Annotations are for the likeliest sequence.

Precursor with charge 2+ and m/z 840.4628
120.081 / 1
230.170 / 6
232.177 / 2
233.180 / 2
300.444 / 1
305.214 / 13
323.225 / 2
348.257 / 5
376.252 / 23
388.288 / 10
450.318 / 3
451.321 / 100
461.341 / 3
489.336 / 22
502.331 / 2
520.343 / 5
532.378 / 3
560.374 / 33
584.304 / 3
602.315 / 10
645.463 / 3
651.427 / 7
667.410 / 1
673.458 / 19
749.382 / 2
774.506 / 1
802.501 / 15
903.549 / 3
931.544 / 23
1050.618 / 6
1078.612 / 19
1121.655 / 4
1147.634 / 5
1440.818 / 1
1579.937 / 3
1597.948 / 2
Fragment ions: 120.081 -> imm. F | 305.214 -> intact tag | 348.257 -> a1 | 376.252 -> b1 | 451.321 -> y1 | 461.341 -> a2 | 489.336 -> b2 | 532.378 -> a3 | 560.374 -> b3 | 584.304 -> y2-H2O | 602.315 -> y2 | 645.463 -> a4 | 673.458 -> b4 | 749.382 -> y3 | 774.506 -> a5 | 802.501 -> b5 | 903.549 -> a6 | 931.544 -> b6 | 1050.618 -> a7 | 1078.612 -> b7
First choice: [TMTpro]-ALAIEEFC[Trioxidation]K[TMTpro] (90%)
Formula: C62[13C]14H124N12[15N]4O23S; Calculated monoisotopic mass: 1678.9097 Da; Matched intensity: 85%; Bond coverage: 8 of 8; Source protein: Palmitoyl-protein thioesterase ABHD10, mitochondrial (ABHD10, Q9NUJ1); Residues: 93-101; Measured neutral mass: 1678.911 Da

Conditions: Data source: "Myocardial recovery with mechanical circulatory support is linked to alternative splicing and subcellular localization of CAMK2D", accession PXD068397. This one is from Homo sapiens. The protease here was trypsin. Tandem mass spectra were obtained on Q Exactive HF-X. Where isotope peaks gave a fragment's charge, it was converted to its singly charged m/z.